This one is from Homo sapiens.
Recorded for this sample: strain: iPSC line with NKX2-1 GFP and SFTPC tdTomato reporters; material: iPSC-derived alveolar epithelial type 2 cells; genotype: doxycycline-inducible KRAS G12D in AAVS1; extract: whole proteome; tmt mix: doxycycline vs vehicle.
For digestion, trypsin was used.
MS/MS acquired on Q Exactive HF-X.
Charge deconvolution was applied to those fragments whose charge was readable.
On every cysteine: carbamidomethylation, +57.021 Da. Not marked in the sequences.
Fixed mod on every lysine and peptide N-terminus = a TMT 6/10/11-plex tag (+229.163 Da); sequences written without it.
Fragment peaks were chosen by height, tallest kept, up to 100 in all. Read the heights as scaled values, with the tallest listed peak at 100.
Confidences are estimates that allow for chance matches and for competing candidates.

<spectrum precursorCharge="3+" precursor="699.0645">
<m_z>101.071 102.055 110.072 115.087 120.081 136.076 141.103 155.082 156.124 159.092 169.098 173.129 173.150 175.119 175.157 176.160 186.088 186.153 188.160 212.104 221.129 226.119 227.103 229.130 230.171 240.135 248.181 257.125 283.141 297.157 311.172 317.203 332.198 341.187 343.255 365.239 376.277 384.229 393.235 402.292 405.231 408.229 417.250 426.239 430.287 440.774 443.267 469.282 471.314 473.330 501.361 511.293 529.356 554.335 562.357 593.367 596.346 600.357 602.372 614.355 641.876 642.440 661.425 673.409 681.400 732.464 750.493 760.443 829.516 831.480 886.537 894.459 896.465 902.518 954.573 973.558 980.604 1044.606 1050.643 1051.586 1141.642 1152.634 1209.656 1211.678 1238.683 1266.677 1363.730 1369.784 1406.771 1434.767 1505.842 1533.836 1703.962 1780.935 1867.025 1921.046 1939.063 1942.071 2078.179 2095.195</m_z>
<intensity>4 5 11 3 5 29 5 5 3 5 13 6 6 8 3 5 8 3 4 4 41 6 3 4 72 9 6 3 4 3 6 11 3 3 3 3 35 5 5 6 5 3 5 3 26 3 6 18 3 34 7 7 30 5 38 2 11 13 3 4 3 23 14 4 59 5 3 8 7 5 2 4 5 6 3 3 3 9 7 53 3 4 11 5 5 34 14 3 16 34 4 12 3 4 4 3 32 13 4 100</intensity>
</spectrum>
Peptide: YKEGDTGGPAVWK (near certain, 99%)
Modifications: only the fixed ones
Molecular formula: C88[13C]12H154N19[15N]3O26
Theoretical neutral mass: 2094.1718 Da
Bonds covered: 10 of 12
Source protein: Interferon regulatory factor 9 (IRF9, Q00978)
Protein positions: 69-81
Observed mass: 2094.172 Da
Ion assignments:
Imm-E: 102.055
Imm-Y: 136.076
Imm-W: 159.092
int(GGP): 212.104
int(GPA): 226.119
whole tag: 230.171
int(GGPA): 283.141
a1: 365.239
y1: 376.277
b1: 393.235
y2: 562.357
y3: 661.425
y4: 732.464
b2: 750.493
y5: 829.516
y6: 886.537
y8: 1044.606
b5: 1051.586
b6: 1152.634
b7: 1209.656
a8: 1238.683
b8: 1266.677
b9: 1363.730
a10: 1406.771
b10: 1434.767
a11: 1505.842
b11: 1533.836
prec: 2095.195